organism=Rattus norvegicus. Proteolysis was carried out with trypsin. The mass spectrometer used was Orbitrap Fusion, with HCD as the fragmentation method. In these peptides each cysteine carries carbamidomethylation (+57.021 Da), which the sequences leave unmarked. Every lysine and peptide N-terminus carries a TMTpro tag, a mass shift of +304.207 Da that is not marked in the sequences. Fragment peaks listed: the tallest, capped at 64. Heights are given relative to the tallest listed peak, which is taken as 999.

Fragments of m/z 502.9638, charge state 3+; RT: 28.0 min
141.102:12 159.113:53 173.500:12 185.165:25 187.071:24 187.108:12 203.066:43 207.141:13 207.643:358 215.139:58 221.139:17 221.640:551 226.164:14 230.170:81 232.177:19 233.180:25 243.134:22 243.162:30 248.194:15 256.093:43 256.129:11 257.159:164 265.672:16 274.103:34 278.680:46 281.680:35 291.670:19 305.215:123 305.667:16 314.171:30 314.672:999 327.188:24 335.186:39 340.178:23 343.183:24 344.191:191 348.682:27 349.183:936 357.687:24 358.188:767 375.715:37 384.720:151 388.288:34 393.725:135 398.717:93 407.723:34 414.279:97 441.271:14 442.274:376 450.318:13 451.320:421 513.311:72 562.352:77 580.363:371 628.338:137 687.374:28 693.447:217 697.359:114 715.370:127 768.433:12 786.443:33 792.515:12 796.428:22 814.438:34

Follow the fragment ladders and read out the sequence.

The neutral mass is 1505.870 Da for the 3+ precursor at m/z 502.9638.

y series from the C-terminal end, starting value H2O + H+ (19.018):
y1 451.320: +432.302 = K(+304.21)
y2 580.363: +129.043 = E
y3 693.447: +113.084 = L/I
y4 792.515: +99.068 = V
The last y ion falls 714.36 short of MH+, which corresponds to a stretch of undetermined residues

From a start of one proton (1.007), the b ions read from the N-terminal end:
b1 442.274: +441.267 = H with the terminal +304.21
b2 513.311: +71.037 = A
b3 628.338: +115.027 = D
b4 715.370: +87.032 = S
b5 814.438: +99.068 = V
How far from the last b ion to MH+ minus water? 674.43 = a stretch of undetermined residues

The spectrum is assigned to HADSVLEK, calculated mass 1505.870 Da. The masses do not tell L from I, so that choice is not read from the ladders.

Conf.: 99%
What each peak is:
m/z 159.113: SV-CO internal
m/z 187.071: AD internal
m/z 187.108: SV internal
m/z 203.066: DS internal
m/z 215.139: LE-CO internal
m/z 221.640: b1++
m/z 226.164: y1++
m/z 243.134: LE internal
m/z 256.093: ADS-H2O internal
m/z 257.159: b2++
m/z 274.103: ADS internal
m/z 281.680: y2-H2O++
m/z 305.215: intact tag
m/z 305.667: b3-H2O++
m/z 314.672: b3++
m/z 349.183: b4-H2O++
m/z 358.188: b4++
m/z 398.717: b5-H2O++
m/z 407.723: b5++
m/z 414.279: a1+
m/z 442.274: b1+
m/z 451.320: y1+
m/z 513.311: b2+
m/z 562.352: y2-H2O+
m/z 580.363: y2+
m/z 628.338: b3+
m/z 687.374: a4+
m/z 693.447: y3+
m/z 697.359: b4-H2O+
m/z 715.370: b4+
m/z 786.443: a5+
m/z 792.515: y4+
m/z 796.428: b5-H2O+
m/z 814.438: b5+